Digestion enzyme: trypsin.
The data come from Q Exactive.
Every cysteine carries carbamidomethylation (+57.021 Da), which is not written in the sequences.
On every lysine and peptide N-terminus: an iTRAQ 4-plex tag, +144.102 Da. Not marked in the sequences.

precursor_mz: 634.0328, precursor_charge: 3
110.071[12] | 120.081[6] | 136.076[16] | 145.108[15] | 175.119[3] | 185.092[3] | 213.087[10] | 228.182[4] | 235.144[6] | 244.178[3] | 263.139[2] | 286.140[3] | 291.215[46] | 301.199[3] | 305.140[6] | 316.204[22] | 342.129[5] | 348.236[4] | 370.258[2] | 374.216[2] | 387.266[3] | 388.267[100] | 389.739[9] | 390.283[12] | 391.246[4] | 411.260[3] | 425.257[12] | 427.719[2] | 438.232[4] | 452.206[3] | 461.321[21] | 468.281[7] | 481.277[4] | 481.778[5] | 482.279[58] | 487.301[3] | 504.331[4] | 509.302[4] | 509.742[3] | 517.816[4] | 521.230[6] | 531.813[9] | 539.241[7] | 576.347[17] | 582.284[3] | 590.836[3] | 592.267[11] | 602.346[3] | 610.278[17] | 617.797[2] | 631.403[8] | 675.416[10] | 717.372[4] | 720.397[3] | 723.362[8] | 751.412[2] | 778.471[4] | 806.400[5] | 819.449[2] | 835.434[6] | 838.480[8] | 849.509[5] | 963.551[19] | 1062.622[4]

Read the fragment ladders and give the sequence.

Precursor record: m/z 634.0328 | charge 3+ | neutral mass 1899.077 Da.

y ions read from the C-terminal end; the starting point is water plus a proton (19.018):
y1 291.215: +272.197 = K(+144.10)
y2 390.283: +99.068 = V
y3 461.321: +71.038 = A
y4 576.347: +115.026 = D
y5 675.416: +99.069 = V
y6 838.480: +163.064 = Y
What remains between the final y ion and the whole peptide (MH+)? 1061.60 = an unresolved gap

Take a proton (1.007) as the start and read the b series from the N-terminus:
b1 244.178: +243.171 = V with the terminal +144.10
b3 631.403: +387.225 = a mass that would fit D + K(+144.10)
b4 778.471: +147.068 = F
b5 849.509: +71.038 = A
b6 963.551: +114.042 = N
b7 1062.622: +99.071 = V

So far the sequence reads V[387.225]FANVYVDAVK, with masses in place of the unread parts.

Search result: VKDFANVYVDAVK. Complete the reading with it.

387.225 = K[+144.1021]D (calculated 387.224)
Total: 1899.083 Da calculated, 1899.077 Da from the precursor.

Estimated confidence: secure, 99%
Marked peaks: y1 at 291.215, y2 at 390.283, y3 at 461.321, y4 at 576.347, y5 at 675.416, y6 at 838.480, b1 at 244.178, b3 at 631.403, b3++ at 316.204, b4 at 778.471, b4++ at 389.739, b5 at 849.509, b5++ at 425.257, b6 at 963.551, b6++ at 482.279, b7 at 1062.622, b7++ at 531.813, b10++ at 720.397, int(VY-CO) at 235.144, int(VY) at 263.139, int(VDA) at 286.140, Imm-F at 120.081, Imm-Y at 136.076, intact tag at 145.108